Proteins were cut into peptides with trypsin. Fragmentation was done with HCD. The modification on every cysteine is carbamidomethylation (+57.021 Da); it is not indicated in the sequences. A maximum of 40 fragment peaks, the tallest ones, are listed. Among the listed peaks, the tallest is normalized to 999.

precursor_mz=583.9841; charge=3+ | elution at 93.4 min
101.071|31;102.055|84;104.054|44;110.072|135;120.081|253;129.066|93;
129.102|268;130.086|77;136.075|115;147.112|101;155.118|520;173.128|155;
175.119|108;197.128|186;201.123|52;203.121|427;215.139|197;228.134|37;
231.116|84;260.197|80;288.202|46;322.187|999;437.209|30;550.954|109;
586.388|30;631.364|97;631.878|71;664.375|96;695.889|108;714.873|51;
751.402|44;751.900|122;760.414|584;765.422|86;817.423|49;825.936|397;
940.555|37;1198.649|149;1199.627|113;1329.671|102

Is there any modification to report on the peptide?
Nope.

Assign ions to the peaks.
E immonium	102.06
M immonium	104.05
F immonium	120.08
int TV-CO	173.13
y1	175.12
int LT-H2O	197.13
int TV	201.12
a2	203.12
int LT	215.14
int NL	228.13
b2	231.12
y2	322.19
y3	437.21
y13 3+	550.95
y10 2+	631.36
y5	664.38
y11 2+	695.89
b12 2+	714.87
y12-H2O 2+	751.40
y12-NH3 2+	751.90
y12 2+	760.41
y6	765.42
y13-NH3 2+	817.42
y13 2+	825.94

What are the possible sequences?
#1 VMEEIRNLTVKDFR: high